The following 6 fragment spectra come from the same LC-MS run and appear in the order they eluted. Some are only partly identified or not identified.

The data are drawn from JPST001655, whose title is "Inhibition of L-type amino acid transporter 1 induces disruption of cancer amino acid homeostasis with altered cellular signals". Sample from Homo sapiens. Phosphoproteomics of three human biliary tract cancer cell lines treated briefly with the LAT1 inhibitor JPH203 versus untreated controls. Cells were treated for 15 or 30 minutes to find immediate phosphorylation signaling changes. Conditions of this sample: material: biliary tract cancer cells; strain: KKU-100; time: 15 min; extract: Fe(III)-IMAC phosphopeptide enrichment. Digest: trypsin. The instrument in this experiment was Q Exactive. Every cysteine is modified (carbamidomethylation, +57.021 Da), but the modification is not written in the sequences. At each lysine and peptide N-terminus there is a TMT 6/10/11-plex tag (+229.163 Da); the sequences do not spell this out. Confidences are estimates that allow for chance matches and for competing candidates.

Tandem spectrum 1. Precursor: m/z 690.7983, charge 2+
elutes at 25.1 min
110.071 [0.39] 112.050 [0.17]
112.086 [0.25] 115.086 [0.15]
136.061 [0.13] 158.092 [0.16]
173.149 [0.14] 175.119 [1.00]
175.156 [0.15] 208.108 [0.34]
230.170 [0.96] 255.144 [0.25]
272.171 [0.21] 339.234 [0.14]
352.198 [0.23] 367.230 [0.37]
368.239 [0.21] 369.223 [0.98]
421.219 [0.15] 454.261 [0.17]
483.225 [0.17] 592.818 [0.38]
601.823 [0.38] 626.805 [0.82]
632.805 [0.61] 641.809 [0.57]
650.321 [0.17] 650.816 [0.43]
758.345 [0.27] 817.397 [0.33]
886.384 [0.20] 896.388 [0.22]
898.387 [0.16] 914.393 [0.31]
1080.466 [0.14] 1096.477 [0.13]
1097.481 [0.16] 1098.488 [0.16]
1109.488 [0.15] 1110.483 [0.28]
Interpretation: HSCSGSS(ph)PPR 0.85; else HSCSGS(ph)SPPR 0.05
Positional isomers that this scan does not fully resolve.
Measured neutral mass: 1379.582 Da
Matched peaks, assuming the first: 175.119 y(1), 272.171 y(2), 369.223 y(3), 367.230 b(1), 454.261 b(2), 758.345 b(5), 158.092 y(1)-17, 255.144 y(2)-17, 352.198 y(3)-17, 914.393 b(7)-98, 339.234 a(1), 641.809 prec-98(2+), 110.071 H immonium, 112.086 R-17 immonium, 230.170 tag ion

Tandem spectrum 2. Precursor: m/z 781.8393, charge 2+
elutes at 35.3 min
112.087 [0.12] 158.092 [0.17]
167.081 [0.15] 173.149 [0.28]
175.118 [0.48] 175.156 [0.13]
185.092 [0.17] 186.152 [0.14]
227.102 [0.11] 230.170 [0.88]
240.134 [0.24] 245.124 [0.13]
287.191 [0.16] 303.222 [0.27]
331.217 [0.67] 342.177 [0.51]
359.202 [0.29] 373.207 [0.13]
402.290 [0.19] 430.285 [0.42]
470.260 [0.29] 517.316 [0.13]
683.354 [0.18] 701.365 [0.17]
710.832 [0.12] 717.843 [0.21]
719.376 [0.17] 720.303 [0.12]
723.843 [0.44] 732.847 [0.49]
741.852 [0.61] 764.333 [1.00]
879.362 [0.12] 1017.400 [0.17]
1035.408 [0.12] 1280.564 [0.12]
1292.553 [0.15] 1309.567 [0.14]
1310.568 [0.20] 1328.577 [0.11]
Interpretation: TVSS(ph)DGCSTPSR 0.95
Measured neutral mass: 1561.664 Da
Matched peaks: 175.118 y(1), 359.202 y(3), 764.333 y(7), 879.362 y(8), 331.217 b(1), 430.285 b(2), 517.316 b(3), 158.092 y(1)-17, 245.124 y(2)-17, 342.177 y(3)-17, 1035.408 y(10)-98, 701.365 b(5)-98, 303.222 a(1), 402.290 a(2), 732.847 prec-98(2+), 167.081 internal PS-18, 185.092 internal PS, 112.087 R-17 immonium, 230.170 tag ion

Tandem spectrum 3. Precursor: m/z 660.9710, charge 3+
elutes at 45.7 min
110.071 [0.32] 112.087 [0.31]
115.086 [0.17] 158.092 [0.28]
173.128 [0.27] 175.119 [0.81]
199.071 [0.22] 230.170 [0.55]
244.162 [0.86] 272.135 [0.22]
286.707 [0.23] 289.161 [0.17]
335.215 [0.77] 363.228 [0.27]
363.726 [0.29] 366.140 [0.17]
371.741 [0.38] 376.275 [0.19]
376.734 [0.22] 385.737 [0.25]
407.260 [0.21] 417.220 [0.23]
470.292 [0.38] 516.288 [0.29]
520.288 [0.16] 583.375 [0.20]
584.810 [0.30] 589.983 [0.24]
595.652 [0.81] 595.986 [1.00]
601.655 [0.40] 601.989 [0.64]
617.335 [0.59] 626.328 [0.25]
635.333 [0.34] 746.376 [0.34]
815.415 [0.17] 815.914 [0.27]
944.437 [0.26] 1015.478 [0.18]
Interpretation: TRLS(ph)TAS(ph)EETVQNR 0.95
Measured neutral mass: 1979.891 Da
Matched peaks: 175.119 y(1), 289.161 y(2), 417.220 y(3), 516.288 y(4), 617.335 y(5), 746.376 y(6), 244.162 b(2)(2+), 158.092 y(1)-17, 272.135 y(2)-17, 944.437 y(8)-98, 1015.478 y(9)-98, 470.292 b(2)-17, 583.375 b(3)-17, 335.215 b(4)-98(2+), 385.737 b(5)-98(2+), 112.087 R-17 immonium, 230.170 tag ion

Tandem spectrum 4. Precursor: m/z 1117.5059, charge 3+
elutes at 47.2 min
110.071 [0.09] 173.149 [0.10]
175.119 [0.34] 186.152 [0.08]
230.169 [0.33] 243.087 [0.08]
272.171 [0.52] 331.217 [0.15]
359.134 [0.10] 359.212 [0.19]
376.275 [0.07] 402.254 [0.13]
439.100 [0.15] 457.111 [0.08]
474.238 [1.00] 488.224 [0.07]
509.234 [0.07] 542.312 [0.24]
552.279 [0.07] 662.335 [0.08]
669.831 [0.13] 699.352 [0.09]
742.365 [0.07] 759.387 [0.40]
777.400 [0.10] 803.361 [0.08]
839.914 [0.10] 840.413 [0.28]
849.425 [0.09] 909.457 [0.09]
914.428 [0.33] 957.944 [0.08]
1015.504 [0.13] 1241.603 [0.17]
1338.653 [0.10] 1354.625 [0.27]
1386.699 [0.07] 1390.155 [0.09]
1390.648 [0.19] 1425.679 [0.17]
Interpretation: EDPQARPLEGSSSEDSPPEGQAPPSHS(ph)PR 0.80; else EDPQARPLEGSSSEDSPPEGQAPPS(ph)HSPR 0.10
Positional isomers that this scan does not fully resolve.
Measured neutral mass: 3349.496 Da
Matched peaks, assuming the first: 175.119 y(1), 272.171 y(2), 359.212 b(1), 474.238 b(2), 699.352 b(4), 914.428 b(15)(2+), 957.944 b(16)(2+), 662.335 y(6)-98, 759.387 y(7)-98, 1015.504 y(10)-98, 1241.603 y(12)-98, 1338.653 y(13)-98, 669.831 y(13)-98(2+), 1425.679 y(14)-98, 1390.155 y(27)-98(2+), 909.457 b(6)-17, 331.217 a(1), 509.234 internal PPEGQ, 110.071 H immonium, 230.169 tag ion, 1390.648 y(27)-98(2+) M+1

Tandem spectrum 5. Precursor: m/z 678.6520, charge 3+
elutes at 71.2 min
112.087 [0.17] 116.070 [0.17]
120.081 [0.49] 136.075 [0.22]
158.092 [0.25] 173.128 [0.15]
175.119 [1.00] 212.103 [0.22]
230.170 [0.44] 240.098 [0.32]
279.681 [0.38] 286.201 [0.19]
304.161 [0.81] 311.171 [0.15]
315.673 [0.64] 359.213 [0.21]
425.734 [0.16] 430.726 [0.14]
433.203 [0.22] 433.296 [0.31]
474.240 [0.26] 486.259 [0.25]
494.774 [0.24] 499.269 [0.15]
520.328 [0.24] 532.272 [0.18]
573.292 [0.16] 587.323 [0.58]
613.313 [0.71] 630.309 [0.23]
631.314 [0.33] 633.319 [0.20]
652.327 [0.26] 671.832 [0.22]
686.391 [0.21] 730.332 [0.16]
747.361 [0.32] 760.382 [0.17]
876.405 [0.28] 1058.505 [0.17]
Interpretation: ERDFT(ph)SLENTVEER 0.70; else ERDFTS(ph)LENTVEER 0.30
Positional isomers that this scan does not fully resolve.
Measured neutral mass: 2032.934 Da
Matched peaks, assuming the first: 175.119 y(1), 304.161 y(2), 433.203 y(3), 532.272 y(4), 633.319 y(5), 747.361 y(6), 876.405 y(7), 359.213 b(1), 315.673 b(3)(2+), 158.092 y(1)-17, 730.332 y(6)-17, 1058.505 y(9)-18, 613.313 b(3)-17, 760.382 b(4)-17, 430.726 b(5)-98(2+), 474.240 b(6)-98(2+), 652.327 b(9)-98(2+), 112.087 R-17 immonium, 120.081 F immonium, 230.170 tag ion

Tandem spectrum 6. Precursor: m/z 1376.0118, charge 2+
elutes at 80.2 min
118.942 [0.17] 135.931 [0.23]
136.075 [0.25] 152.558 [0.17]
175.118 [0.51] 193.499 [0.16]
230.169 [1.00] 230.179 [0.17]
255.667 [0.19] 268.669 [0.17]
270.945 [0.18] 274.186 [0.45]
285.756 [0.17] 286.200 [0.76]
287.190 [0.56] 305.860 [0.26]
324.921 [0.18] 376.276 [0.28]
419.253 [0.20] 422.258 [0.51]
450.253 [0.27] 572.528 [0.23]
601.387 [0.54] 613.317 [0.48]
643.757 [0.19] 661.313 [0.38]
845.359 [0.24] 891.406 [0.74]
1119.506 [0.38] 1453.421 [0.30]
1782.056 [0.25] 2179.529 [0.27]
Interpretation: GYYYDLDDS(ph)YDES(ph)DEEEVR 0.85; else GYYYDLDDSY(ph)DES(ph)DEEEVR 0.10; else GYYYDLDDS(ph)Y(ph)DESDEEEVR 0.05
Positional isomers that this scan does not fully resolve.
Measured neutral mass: 2750.009 Da
Matched peaks, assuming the first: 175.118 y(1), 274.186 y(2), 661.313 y(5), 287.190 b(1), 450.253 b(2), 613.317 b(3), 891.406 b(5), 1119.506 b(7), 845.359 y(7)-98, 422.258 a(2), 136.075 Y immonium, 230.169 tag ion